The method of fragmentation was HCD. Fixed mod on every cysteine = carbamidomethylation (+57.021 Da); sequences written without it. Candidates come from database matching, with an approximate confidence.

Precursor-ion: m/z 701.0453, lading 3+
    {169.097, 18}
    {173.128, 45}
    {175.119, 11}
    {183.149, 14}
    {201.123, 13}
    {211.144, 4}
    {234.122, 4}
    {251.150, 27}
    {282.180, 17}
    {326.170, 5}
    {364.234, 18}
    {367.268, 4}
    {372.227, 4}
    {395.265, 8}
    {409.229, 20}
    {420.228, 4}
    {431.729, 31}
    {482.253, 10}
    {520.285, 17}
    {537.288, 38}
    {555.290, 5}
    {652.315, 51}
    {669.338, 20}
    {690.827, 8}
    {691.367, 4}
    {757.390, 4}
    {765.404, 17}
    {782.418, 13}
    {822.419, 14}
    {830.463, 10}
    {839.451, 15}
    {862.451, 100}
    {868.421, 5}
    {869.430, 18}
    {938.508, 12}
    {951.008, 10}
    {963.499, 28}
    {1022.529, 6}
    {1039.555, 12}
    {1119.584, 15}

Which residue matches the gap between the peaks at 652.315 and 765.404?
Taking the difference yields 113.089, in agreement with leucine or isoleucine (L/I), residue mass 113.084.

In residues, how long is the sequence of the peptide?
It contains 20 residues.

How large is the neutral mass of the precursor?
2100.114 Da, where the mass equals 3 times (m/z − 1.00728).

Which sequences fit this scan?
SIPALLCNLGVTPIDGAPHR - confident, 99%

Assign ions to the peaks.
169.097 internal-PA, 173.128 a2, 175.119 y1, 183.149 internal-IP-CO, 201.123 b2, 211.144 internal-IP, 282.180 internal-IPA, 326.170 internal-PID, 395.265 internal-IPAL, 409.229 y3, 431.729 y8 2+, 482.253 y9 2+, 537.288 y5, 555.290 internal-PALLC, 652.315 y6, 669.338 internal-PALLCN, 765.404 y7, 862.451 y8, 951.008 y18 2+, 963.499 y9, 1022.529 b10-NH3, 1039.555 b10, 1119.584 y11